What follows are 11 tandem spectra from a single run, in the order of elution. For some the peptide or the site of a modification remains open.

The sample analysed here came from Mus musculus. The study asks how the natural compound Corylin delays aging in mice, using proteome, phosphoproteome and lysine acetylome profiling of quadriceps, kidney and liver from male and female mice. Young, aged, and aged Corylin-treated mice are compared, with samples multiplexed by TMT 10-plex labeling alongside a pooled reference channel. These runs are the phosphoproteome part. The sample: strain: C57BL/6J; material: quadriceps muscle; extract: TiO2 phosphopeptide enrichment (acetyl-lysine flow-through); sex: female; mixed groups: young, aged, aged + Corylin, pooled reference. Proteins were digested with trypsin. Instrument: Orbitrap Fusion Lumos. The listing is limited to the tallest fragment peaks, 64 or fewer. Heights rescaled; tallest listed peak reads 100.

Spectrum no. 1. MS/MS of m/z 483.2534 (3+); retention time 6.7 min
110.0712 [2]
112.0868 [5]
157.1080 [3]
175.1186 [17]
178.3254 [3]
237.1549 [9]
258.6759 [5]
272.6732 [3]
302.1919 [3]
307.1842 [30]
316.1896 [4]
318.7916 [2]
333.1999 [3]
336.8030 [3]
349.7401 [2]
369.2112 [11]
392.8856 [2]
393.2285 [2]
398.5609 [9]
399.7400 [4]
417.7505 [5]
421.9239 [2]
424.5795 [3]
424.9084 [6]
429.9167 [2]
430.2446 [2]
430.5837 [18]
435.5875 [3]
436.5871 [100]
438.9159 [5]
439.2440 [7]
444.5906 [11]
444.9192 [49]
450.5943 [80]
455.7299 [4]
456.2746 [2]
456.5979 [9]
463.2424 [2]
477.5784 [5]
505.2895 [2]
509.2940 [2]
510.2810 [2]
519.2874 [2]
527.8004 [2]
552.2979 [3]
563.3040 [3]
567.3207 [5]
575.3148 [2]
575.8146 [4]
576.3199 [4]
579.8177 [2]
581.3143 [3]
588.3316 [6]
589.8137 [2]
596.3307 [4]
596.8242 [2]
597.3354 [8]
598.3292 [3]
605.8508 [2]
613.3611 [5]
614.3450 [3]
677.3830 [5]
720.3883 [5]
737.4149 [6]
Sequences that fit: {"(+229.16)-SRAS(+79.97)PATHRR": 0.99}
Molecular formula: C53[13C]4H100N22[15N]O19P
Matched intensity: 39%
Bond coverage: 4 of 9
From protein: Serine/arginine repetitive matrix protein 2 (Srrm2, Q8BTI8)
Protein positions: 1822-1831
Observed mass: 1446.738 Da
Labelled peaks: 175.1186: y1 | 737.4149: y6 | 369.2112: y6++ | 237.1549: b2++ | 272.6732: b3++ | 157.1080: y1-H2O | 552.2979: y4-NH3 | 720.3883: y6-NH3 | 439.2440: y8-H3PO4++ | 456.2746: b2-NH3 | 613.3611: b4-H3PO4 | 307.1842: b4-H3PO4++ | 510.2810: b8-H3PO4++ | 588.3316: b9-H3PO4++ | 450.5943: prec-H3PO4+++ | 477.5784: prec-NH3+++ | 563.3040: int(PATHR) | 110.0712: immonium H | 112.0868: immonium R-NH3

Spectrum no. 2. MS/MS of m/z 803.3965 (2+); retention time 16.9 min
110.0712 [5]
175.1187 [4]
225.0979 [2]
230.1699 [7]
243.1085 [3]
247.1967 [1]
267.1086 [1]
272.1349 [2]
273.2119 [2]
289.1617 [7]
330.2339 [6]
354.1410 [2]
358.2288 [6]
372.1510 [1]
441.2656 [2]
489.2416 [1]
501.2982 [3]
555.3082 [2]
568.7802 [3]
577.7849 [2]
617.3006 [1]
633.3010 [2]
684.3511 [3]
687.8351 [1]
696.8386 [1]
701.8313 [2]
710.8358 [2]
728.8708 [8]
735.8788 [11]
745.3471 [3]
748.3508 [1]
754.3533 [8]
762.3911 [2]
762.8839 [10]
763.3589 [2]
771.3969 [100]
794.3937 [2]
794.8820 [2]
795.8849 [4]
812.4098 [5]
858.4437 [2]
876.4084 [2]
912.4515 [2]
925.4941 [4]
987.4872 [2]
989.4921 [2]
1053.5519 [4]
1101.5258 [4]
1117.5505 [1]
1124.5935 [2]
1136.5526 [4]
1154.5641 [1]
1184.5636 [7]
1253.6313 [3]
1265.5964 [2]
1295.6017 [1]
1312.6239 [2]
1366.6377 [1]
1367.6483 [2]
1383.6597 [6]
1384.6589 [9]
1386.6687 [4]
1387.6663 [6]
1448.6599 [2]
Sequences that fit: {"(+229.16)-QM(+15.99)NEQLQAENR": 0.90}
Molecular formula: C61[13C]4H109N20[15N]O24S
Matched intensity: 60%
Bond coverage: 9 of 10
From protein: Protein phosphatase 1 regulatory subunit (Ppp1r12b, A6H644)
Protein positions: 961-971
Observed mass: 1604.778 Da
Labelled peaks: 175.1187: y1 | 289.1617: y2 | 489.2416: y4 | 617.3006: y5 | 858.4437: y7 | 987.4872: y8 | 1101.5258: y9 | 358.2288: b1 | 748.3508: b4 | 876.4084: b5 | 989.4921: b6 | 1117.5505: b7 | 272.1349: y2-NH3 | 1184.5636: y10-CH4SO | 441.2656: b2-CH4SO | 555.3082: b3-CH4SO | 684.3511: b4-CH4SO | 812.4098: b5-CH4SO | 925.4941: b6-CH4SO | 1053.5519: b7-CH4SO | 1124.5935: b8-CH4SO | 1253.6313: b9-CH4SO | 330.2339: a1 | 771.3969: prec-CH4SO++ | 794.3937: prec-H2O++ | 794.8820: prec-NH3++ | 230.1699: whole tag

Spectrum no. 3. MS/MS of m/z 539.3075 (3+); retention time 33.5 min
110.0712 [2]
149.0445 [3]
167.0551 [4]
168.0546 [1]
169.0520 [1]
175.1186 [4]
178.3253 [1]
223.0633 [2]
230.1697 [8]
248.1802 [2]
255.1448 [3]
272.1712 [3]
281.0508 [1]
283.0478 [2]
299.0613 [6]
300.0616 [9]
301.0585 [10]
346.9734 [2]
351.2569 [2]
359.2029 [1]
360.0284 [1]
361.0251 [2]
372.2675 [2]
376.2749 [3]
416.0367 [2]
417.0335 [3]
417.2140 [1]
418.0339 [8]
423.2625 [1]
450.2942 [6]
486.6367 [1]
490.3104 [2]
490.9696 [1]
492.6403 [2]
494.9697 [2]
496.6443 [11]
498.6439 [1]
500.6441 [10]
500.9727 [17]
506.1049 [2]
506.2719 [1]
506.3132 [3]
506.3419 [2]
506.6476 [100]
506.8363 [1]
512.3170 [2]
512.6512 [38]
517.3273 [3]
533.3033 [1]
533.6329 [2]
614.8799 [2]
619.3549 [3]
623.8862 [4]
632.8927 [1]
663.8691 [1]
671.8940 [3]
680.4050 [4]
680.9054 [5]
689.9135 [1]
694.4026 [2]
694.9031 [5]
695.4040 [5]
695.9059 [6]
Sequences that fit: {"(+229.16)-K(+229.16)RSS(+79.97)LFSPR": 0.60, "(+229.16)-K(+229.16)RS(+79.97)SLFSPR": 0.40}
The doubt is over which residue is modified.
From protein: [F-actin]-monooxygenase MICAL3 (Mical3, Q8CJ19)
Protein positions: 1689-1697
Observed mass: 1614.901 Da
Labelled peaks under the best match: 175.1186: y1 | 272.1712: y2 | 359.2029: y3 | 506.2719: y4 | 619.3549: y5 | 372.2675: b2++ | 255.1448: y2-NH3 | 450.2942: b4-H3PO4++ | 506.8363: b5-H3PO4++ | 623.8862: b7-H3PO4++ | 663.8691: b7-H2O++ | 506.6476: prec-H3PO4+++ | 533.3033: prec-H2O+++ | 533.6329: prec-NH3+++ | 230.1697: whole tag

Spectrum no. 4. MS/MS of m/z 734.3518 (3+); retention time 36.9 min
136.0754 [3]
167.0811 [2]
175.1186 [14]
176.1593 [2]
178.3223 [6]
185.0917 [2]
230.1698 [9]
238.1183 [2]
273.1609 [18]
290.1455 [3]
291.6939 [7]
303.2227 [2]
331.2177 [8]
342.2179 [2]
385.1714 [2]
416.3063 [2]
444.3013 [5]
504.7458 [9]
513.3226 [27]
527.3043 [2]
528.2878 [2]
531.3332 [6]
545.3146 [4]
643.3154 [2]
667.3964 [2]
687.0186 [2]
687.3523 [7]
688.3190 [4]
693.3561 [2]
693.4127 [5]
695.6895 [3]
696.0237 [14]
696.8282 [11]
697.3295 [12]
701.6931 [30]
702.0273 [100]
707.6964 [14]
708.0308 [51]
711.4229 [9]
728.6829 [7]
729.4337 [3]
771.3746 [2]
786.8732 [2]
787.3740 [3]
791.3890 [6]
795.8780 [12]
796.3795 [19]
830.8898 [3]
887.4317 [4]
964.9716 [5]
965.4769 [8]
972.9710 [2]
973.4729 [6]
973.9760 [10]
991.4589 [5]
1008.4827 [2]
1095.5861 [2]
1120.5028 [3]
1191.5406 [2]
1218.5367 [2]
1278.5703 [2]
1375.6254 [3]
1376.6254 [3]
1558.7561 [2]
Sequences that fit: {"(+229.16)-TLSPT(+79.97)PSAEGYQDVRDR": 0.50, "(+229.16)-TLS(+79.97)PTPSAEGYQDVRDR": 0.45}
The doubt is over which residue is modified.
From protein: Actin-binding LIM protein 1 (Ablim1, Q8K4G5)
Protein positions: 473-489
Observed mass: 2200.034 Da
Labelled peaks under the best match: 175.1186: y1 | 290.1455: y2 | 545.3146: y4 | 273.1609: y4++ | 1008.4827: y8 | 504.7458: y8++ | 696.8282: y12++ | 331.2177: b1 | 444.3013: b2 | 531.3332: b3 | 527.3043: y4-H2O | 528.2878: y4-NH3 | 643.3154: y5-NH3 | 771.3746: y6-NH3 | 991.4589: y8-NH3 | 1120.5028: y9-NH3 | 1191.5406: y10-NH3 | 1278.5703: y11-NH3 | 1375.6254: y12-NH3 | 688.3190: y12-NH3++ | 786.8732: y14-H3PO4++ | 513.3226: b3-H2O | 711.4229: b5-H3PO4 | 791.3890: b5-H2O | 1095.5861: b9-H3PO4 | 1558.7561: b13-H3PO4 | 964.9716: b16-H3PO4++ | 303.2227: a1 | 416.3063: a2 | 701.6931: prec-H3PO4+++ | 728.6829: prec-NH3+++ | 385.1714: int(PSAE) | 136.0754: immonium Y | 230.1698: whole tag | 697.3295: y12++ isotope | 787.3740: y14-H3PO4++ isotope | 965.4769: b16-H3PO4++ isotope | 1376.6254: y12-NH3 isotope

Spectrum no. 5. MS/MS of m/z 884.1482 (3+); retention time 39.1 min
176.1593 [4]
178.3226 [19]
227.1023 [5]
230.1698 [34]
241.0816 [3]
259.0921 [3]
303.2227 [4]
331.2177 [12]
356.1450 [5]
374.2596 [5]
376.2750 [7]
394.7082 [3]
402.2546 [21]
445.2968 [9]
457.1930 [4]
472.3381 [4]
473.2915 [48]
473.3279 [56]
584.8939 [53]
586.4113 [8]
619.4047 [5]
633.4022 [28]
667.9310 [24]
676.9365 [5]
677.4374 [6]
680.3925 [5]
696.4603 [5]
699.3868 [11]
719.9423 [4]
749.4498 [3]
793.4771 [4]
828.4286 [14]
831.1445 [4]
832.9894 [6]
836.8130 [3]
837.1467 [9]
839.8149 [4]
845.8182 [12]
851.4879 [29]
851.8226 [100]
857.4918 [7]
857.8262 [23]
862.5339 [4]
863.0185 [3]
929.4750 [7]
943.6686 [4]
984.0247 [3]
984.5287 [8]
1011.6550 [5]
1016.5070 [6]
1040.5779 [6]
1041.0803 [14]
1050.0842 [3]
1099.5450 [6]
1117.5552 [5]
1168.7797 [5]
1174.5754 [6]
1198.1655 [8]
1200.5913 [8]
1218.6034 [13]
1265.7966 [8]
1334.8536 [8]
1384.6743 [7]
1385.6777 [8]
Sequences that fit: {"(+229.16)-TAAPEETSTTPS(+79.97)PQK(+229.16)IPK(+229.16)": 0.99}
Molecular formula: C105[13C]12H196N24[15N]3O39P
Matched intensity: 62%
Bond coverage: 14 of 17
From protein: Nascent polypeptide-associated complex subunit alpha, muscle-specific form (Naca, P70670)
Protein positions: 1292-1309
Observed mass: 2649.423 Da
Labelled peaks: 376.2750: y1 | 473.3279: y2 | 586.4113: y3 | 943.6686: y4 | 472.3381: y4++ | 1168.7797: y6 | 584.8939: y6++ | 331.2177: b1 | 402.2546: b2 | 473.2915: b3 | 699.3868: b5 | 828.4286: b6 | 929.4750: b7 | 1016.5070: b8 | 1117.5552: b9 | 1218.6034: b10 | 619.4047: y7-H3PO4++ | 1334.8536: y8-H3PO4 | 667.9310: y8-H3PO4++ | 863.0185: y12-H3PO4++ | 1099.5450: b9-H2O | 1200.5913: b10-H2O | 1384.6743: b12-H3PO4 | 984.0247: b15-H3PO4++ | 1040.5779: b16-H3PO4++ | 303.2227: a1 | 374.2596: a2 | 445.2968: a3 | 851.4879: prec-H3PO4+++ | 227.1023: int(PE) | 241.0816: int(EE-H2O) | 259.0921: int(EE) | 356.1450: int(PEE) | 457.1930: int(PEET) | 696.4603: int(PQK(+229.16)I) | 230.1698: whole tag | 1041.0803: b16-H3PO4++ isotope | 1385.6777: b12-H3PO4 isotope

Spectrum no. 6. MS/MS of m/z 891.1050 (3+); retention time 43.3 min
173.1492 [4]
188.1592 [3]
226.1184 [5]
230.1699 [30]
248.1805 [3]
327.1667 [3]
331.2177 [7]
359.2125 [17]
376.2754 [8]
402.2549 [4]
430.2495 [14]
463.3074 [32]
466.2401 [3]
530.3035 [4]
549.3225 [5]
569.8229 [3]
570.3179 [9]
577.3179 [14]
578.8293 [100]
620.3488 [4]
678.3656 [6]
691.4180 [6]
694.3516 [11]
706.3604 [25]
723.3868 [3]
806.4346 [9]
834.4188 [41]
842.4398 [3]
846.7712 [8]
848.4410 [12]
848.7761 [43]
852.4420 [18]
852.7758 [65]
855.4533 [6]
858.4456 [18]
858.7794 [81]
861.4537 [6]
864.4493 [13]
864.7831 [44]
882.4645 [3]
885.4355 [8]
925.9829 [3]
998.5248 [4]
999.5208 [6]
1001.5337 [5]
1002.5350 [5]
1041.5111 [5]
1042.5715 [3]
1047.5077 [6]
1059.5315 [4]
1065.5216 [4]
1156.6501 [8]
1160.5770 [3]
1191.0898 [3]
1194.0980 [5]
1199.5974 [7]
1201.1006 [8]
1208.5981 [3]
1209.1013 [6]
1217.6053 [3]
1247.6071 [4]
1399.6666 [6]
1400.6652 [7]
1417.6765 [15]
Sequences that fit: {"(+229.16)-EAFEQPQTSST(+79.97)PPRDLDSK(+229.16)": 0.90}
Molecular formula: C106[13C]8H182N27[15N]2O42P
Matched intensity: 51%
Bond coverage: 13 of 18
Observed mass: 2670.293 Da
Labelled peaks: 376.2754: y1 | 463.3074: y2 | 691.4180: y4 | 530.3035: y7++ | 1156.6501: y8 | 578.8293: y8++ | 359.2125: b1 | 430.2495: b2 | 577.3179: b3 | 706.3604: b4 | 834.4188: b5 | 1059.5315: b7 | 1160.5770: b8 | 1247.6071: b9 | 1042.5715: y7-NH3 | 569.8229: y8-H2O++ | 570.3179: y8-NH3++ | 620.3488: y9-H3PO4++ | 1041.5111: b7-H2O | 1417.6765: b11-H3PO4 | 331.2177: a1 | 402.2549: a2 | 549.3225: a3 | 678.3656: a4 | 858.4456: prec-H3PO4+++ | 885.4355: prec-NH3+++ | 226.1184: int(QP) | 327.1667: int(PQT) | 466.2401: int(PPRD) | 694.3516: int(PPRDLD) | 230.1699: whole tag

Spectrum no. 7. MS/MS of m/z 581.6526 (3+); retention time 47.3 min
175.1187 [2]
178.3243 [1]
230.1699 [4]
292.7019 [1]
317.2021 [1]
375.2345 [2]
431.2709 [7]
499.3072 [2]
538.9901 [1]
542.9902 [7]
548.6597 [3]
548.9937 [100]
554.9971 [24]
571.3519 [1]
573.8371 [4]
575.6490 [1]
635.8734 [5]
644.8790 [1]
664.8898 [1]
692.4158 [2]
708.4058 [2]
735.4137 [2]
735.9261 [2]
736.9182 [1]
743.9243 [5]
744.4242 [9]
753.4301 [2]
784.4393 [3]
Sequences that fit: {"(+229.16)-SLS(+79.97)LGDK(+229.16)EISR": 0.98}
Molecular formula: C66[13C]8H130N17[15N]2O26P
Matched intensity: 69%
Bond coverage: 5 of 10
From protein: Synergin gamma (Synrg, Q5SV85)
Protein positions: 1065-1075
Observed mass: 1741.936 Da
Labelled peaks: 175.1187: y1 | 375.2345: y3 | 431.2709: y5++ | 573.8371: y8++ | 317.2021: b1 | 664.8898: y10-H3PO4++ | 499.3072: b3-H3PO4 | 784.4393: b6-H3PO4 | 571.3519: b7-H3PO4++ | 635.8734: b8-H3PO4++ | 692.4158: b9-H3PO4++ | 735.9261: b10-H3PO4++ | 548.9937: prec-H3PO4+++ | 575.6490: prec-H2O+++ | 230.1699: whole tag

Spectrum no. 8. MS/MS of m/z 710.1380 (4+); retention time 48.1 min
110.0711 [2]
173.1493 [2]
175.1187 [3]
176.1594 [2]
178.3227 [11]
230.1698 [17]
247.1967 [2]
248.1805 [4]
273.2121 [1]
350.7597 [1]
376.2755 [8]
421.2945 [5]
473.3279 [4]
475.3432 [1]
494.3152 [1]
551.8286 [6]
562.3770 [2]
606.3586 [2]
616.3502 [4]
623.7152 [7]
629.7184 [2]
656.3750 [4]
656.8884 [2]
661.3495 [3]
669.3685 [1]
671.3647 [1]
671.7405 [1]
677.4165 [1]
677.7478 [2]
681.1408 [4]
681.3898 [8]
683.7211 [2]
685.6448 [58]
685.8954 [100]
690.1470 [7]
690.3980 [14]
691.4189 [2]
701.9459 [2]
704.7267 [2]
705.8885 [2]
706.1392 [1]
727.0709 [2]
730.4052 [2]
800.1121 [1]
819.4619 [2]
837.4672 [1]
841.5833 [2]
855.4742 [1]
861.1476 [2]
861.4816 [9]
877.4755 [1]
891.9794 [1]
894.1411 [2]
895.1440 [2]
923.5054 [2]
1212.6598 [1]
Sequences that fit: {"(+229.16)-LK(+229.16)GTEDEVEK(+229.16)YS(+79.97)ESVK(+229.16)": 0.95}
Molecular formula: C111[13C]16H210N23[15N]4O42P
Matched intensity: 62%
Bond coverage: 10 of 15
From protein: Tropomyosin beta chain (Tpm2, P58774)
Protein positions: 50-65
Observed mass: 2836.523 Da
Labelled peaks: 376.2755: y1 | 475.3432: y2 | 562.3770: y3 | 691.4189: y4 | 350.7597: b2++ | 494.3152: b5++ | 551.8286: b6++ | 616.3502: b7++ | 730.4052: b9++ | 606.3586: b10+++ | 923.5054: y6-H3PO4 | 819.4619: y10-H3PO4++ | 685.6448: prec-H3PO4++++ | 705.8885: prec-NH3++++ | 230.1698: whole tag | 685.8954: prec-H3PO4++++ isotope | 706.1392: prec-NH3++++ isotope

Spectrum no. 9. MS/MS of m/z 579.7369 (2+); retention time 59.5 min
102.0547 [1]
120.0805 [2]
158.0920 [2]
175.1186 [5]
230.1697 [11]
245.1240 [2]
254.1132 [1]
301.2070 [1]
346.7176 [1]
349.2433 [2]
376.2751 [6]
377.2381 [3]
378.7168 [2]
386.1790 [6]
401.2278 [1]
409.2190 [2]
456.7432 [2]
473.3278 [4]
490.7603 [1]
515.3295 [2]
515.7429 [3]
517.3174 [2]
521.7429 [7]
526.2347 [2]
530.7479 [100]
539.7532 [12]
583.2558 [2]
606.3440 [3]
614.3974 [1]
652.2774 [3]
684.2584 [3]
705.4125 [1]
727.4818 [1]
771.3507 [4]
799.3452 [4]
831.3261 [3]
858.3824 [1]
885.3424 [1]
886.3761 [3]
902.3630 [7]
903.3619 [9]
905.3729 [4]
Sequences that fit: {"(+229.16)-FC(+45.99)GS(+79.97)FSR": 0.95}
Molecular formula: C44[13C]4H73N11[15N]O15PS2
Matched intensity: 62%
Bond coverage: 5 of 6
From protein: Scavenger receptor class F member 2 (Scarf2, P59222)
Protein positions: 480-486
Observed mass: 1157.459 Da
Labelled peaks: 175.1186: y1 | 409.2190: y3 | 377.2381: b1 | 526.2347: b2 | 583.2558: b3 | 158.0920: y1-NH3 | 245.1240: y2-NH3 | 684.2584: y6-H3PO4 | 652.2774: b4-H3PO4 | 799.3452: b5-H3PO4 | 886.3761: b6-H3PO4 | 349.2433: a1 | 530.7479: prec-H3PO4++ | 120.0805: immonium F | 230.1697: whole tag

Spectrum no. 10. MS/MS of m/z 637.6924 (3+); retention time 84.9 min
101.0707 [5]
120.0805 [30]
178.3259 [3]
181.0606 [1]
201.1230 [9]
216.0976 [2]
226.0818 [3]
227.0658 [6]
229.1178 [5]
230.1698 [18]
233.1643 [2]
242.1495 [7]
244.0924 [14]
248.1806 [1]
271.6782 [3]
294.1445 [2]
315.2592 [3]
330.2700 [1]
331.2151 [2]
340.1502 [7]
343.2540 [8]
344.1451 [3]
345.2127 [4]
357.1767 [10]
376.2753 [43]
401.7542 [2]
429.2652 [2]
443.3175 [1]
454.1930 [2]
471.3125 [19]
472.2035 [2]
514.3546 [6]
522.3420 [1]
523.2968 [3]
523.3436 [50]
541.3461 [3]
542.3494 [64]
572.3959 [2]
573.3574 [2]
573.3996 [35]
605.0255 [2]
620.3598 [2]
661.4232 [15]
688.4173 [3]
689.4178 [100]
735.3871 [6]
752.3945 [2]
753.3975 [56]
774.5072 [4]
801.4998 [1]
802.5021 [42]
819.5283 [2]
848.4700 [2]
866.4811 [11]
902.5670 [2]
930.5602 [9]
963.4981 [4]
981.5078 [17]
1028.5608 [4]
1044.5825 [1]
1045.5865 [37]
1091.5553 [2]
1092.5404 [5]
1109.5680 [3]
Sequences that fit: {"(+229.16)-LQAFLQDLDDFK(+229.16)": 0.99}
Molecular formula: C83[13C]8H141N17[15N]2O25
Matched intensity: 86%
Bond coverage: 10 of 11
From protein: Spectrin beta chain, erythrocytic (Sptb, P15508)
Protein positions: 1055-1066
Observed mass: 1910.055 Da
Labelled peaks: 376.2753: y1 | 523.3436: y2 | 753.3975: y4 | 866.4811: y5 | 981.5078: y6 | 1109.5680: y7 | 343.2540: b1 | 471.3125: b2 | 542.3494: b3 | 689.4178: b4 | 802.5021: b5 | 930.5602: b6 | 1045.5865: b7 | 620.3598: y3-H2O | 735.3871: y4-H2O | 848.4700: y5-H2O | 963.4981: y6-H2O | 1091.5553: y7-H2O | 1092.5404: y7-NH3 | 1028.5608: b7-NH3 | 315.2592: a1 | 443.3175: a2 | 514.3546: a3 | 661.4232: a4 | 774.5072: a5 | 902.5670: a6 | 201.1230: int(DL-CO) | 216.0976: int(QD-CO) | 229.1178: int(DL) | 242.1495: int(LQ) | 244.0924: int(QD) | 344.1451: int(DLD) | 357.1767: int(LQD) | 472.2035: int(QDLD) | 101.0707: immonium Q | 120.0805: immonium F | 230.1698: whole tag

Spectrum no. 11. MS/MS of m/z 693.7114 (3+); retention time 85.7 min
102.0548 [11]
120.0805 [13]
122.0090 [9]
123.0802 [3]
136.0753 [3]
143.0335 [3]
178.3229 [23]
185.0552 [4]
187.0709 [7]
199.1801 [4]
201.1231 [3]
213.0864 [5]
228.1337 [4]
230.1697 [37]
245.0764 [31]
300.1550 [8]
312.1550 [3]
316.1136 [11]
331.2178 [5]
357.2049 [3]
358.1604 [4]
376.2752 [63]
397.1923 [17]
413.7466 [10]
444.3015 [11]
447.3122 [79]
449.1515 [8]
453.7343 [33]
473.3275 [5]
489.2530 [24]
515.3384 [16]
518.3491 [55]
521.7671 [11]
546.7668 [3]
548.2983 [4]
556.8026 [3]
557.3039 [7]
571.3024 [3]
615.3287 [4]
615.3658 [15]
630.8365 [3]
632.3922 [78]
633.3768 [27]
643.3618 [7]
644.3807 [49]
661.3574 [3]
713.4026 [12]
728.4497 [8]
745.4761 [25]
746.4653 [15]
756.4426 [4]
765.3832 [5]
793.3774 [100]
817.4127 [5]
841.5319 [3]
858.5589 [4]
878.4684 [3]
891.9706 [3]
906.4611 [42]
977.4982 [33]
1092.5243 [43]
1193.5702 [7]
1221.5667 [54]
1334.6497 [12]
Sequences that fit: {"(+229.16)-TIAEC(+45.99)LADELINAAK(+229.16)": 0.99}
Molecular formula: C84[13C]8H157N19[15N]2O28S2
Matched intensity: 75%
Bond coverage: 14 of 14
From protein: Small ribosomal subunit protein uS7 (Rps5, P97461)
Protein positions: 168-182
Observed mass: 2078.112 Da
Labelled peaks: 376.2752: y1 | 447.3122: y2 | 518.3491: y3 | 632.3922: y4 | 745.4761: y5 | 858.5589: y6 | 331.2178: b1 | 444.3015: b2 | 515.3384: b3 | 644.3807: b4 | 793.3774: b5 | 906.4611: b6 | 977.4982: b7 | 1092.5243: b8 | 1221.5667: b9 | 1334.6497: b10 | 615.3658: y4-NH3 | 728.4497: y5-NH3 | 841.5319: y6-NH3 | 765.3832: a5 | 878.4684: a6 | 1193.5702: a9 | 187.0709: int(AD) | 228.1337: int(IN) | 245.0764: int(DE) | 300.1550: int(LAD) | 316.1136: int(ADE) | 358.1604: int(DEL) | 449.1515: int(C(+45.99)LAD) | 102.0548: immonium E | 230.1697: whole tag